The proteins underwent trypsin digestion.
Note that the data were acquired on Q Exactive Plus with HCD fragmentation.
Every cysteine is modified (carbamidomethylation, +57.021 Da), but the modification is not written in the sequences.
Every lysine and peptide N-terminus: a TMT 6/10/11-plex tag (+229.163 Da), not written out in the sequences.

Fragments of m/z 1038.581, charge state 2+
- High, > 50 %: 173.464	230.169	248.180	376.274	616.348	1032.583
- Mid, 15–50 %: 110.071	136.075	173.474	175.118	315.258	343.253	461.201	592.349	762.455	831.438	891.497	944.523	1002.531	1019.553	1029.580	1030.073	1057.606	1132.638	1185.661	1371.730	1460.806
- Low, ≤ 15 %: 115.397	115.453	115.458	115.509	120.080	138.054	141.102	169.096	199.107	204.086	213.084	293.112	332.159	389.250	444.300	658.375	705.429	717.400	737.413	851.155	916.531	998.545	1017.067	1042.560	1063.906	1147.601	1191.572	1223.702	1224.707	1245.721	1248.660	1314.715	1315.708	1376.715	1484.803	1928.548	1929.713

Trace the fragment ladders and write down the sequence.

Converting the precursor at m/z 1038.581 (2+) to neutral mass gives 2075.147 Da.

y ions: C-terminus first, starting mass water plus a proton (19.018):
y1 376.274: +357.256 = K(+229.16)
y3 592.349: +216.075 = a gap that may be D + T, or E + S (this step gives no order)
y4 705.429: +113.080 = L/I
y5 762.455: +57.026 = G
y6 891.497: +129.042 = E
y7 1019.553: +128.056 = Q
y8 1132.638: +113.085 = L/I
y9 1245.721: +113.083 = L/I
y11 1460.806: +215.085 = a gap that may be N + T, or Q + S (this step gives no order)
From the final y ion to the full peptide (MH+): 615.35 = a gap, not read here

b ions, from the N-terminus, starting at a proton (1.007):
b1 343.253: +342.246 = L/I with the terminal +229.16
b2 444.300: +101.047 = T
b4 616.348: +172.048 = a gap that may be D + G (this step gives no order)
b5 717.400: +101.052 = T
b6 831.438: +114.038 = N
b7 944.523: +113.085 = L/I
b8 1057.606: +113.083 = L/I
b9 1185.661: +128.055 = Q
b10 1314.715: +129.054 = E
b11 1371.730: +57.015 = G
b12 1484.803: +113.073 = L/I
What remains between the final b ion and the whole peptide (MH+, less water)? 573.34 = a gap, not read here

These singly charged ions give only part of the sequence: LT[172.048 Da]TNLLQEGL[216.075 Da]K. L is written for L/I.

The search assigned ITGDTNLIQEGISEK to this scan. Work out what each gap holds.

- GD: calculated 172.048, observed 172.048
- SE: calculated 216.075, observed 216.075
Whole peptide: calculated 2075.152 Da, measured 2075.147.

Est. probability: 0.99
Fragment annotation:
- 230.169: intact tag
- 315.258: a1
- 343.253: b1
- 376.274: y1
- 444.300: b2
- 592.349: y3
- 616.348: b4
- 705.429: y4
- 717.400: b5
- 762.455: y5
- 831.438: b6
- 891.497: y6
- 916.531: a7
- 944.523: b7
- 1002.531: y7-NH3
- 1019.553: y7
- 1029.580: parent-H2O^2
- 1030.073: parent-NH3^2
- 1057.606: b8
- 1132.638: y8
- 1185.661: b9
- 1245.721: y9
- 1314.715: b10
- 1315.708: b10 iso1
- 1371.730: b11
- 1460.806: y11
- 1484.803: b12